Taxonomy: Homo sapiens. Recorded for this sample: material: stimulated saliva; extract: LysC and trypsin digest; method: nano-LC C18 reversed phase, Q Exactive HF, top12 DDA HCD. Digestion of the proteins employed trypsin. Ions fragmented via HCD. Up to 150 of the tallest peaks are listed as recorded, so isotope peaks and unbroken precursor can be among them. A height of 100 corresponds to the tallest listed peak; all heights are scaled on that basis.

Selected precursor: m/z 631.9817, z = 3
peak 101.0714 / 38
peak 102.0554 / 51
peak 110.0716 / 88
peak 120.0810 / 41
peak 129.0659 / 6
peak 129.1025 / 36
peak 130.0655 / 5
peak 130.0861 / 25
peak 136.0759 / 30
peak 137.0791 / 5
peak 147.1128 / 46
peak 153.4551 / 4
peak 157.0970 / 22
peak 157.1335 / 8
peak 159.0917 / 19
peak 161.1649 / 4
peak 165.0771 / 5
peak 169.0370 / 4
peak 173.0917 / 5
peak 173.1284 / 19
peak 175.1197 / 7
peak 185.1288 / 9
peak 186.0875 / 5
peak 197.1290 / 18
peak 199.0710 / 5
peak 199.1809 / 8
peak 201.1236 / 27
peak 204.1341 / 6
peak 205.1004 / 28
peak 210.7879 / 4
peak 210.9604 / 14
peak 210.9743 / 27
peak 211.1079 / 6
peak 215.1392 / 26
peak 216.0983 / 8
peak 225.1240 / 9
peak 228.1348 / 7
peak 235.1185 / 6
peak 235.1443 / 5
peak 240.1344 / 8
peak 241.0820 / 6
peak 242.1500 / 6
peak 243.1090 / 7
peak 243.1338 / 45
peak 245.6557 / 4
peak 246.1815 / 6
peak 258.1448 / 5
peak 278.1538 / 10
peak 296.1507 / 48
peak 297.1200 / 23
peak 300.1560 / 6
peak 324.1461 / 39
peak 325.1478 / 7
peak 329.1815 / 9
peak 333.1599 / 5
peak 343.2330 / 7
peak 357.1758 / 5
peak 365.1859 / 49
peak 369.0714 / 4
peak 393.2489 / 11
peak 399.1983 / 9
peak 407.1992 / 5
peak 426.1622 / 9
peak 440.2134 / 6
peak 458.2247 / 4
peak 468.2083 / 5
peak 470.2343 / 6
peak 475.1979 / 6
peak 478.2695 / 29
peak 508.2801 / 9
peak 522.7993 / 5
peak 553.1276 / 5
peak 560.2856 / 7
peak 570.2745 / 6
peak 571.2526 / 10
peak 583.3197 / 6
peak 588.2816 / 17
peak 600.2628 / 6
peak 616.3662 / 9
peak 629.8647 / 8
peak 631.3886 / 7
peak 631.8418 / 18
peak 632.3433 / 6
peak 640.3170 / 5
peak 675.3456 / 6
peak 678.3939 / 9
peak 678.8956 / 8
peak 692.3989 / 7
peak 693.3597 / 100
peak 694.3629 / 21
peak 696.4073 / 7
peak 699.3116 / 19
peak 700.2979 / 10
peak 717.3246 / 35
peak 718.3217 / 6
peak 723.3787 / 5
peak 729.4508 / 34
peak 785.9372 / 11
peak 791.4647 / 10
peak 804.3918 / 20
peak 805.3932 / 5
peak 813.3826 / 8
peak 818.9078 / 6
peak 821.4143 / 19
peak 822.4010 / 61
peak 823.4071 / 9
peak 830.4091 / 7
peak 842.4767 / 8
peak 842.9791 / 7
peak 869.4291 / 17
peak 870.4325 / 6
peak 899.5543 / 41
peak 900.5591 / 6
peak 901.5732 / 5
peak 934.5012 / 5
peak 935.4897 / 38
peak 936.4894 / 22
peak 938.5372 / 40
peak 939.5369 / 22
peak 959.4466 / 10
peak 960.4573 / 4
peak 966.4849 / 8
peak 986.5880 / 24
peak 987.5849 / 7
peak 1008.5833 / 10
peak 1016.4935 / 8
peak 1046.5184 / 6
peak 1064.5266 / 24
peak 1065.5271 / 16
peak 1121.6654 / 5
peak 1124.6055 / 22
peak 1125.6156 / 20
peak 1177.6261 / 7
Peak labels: y1 = 147.1128; y2 = 278.1538; y3 = 365.1859; y4 = 478.2695; y6 = 693.3597; y7 = 822.4010; y8 = 935.4897; y9 = 1064.5266; b4 = 475.1979; b5 = 588.2816; b6 = 717.3246; b7 = 830.4091; b8 = 959.4466; y1-H2O = 129.1025; y1-NH3 = 130.0861; y6-H2O = 675.3456; y7-H2O = 804.3918; y9-H2O = 1046.5184; b5-H2O = 570.2745; b5-NH3 = 571.2526; b6-H2O = 699.3116; b6-NH3 = 700.2979; b7-NH3 = 813.3826; a2 = 205.1004; a3 = 333.1599; a5 = 560.2856; internal-SQL = 329.1815; internal-NLE = 357.1758; internal-LQ[Deamidated]SQ = 458.2247; Q immonium = 101.0714; E immonium = 102.0554; y6 M+1 = 694.3629; b6 M+1 = 718.3217; y7-H2O M+1 = 805.3932; y7 M+1 = 823.4071; y8 M+1 = 936.4894; b8 M+1 = 960.4573; y9 M+1 = 1065.5271
Proposed sequence: TMQNLEIELQ[Deamidated]SQLSMK
Certainty: 0.99
Theoretical neutral mass: 1892.9224 Da
Precursor error: +0.5 ppm
Matched intensity: 40%
Bonds covered: 11 of 15
Protein match: Keratin, type I cytoskeletal 14 (KRT14, P02533)
Observed mass: 1892.923 Da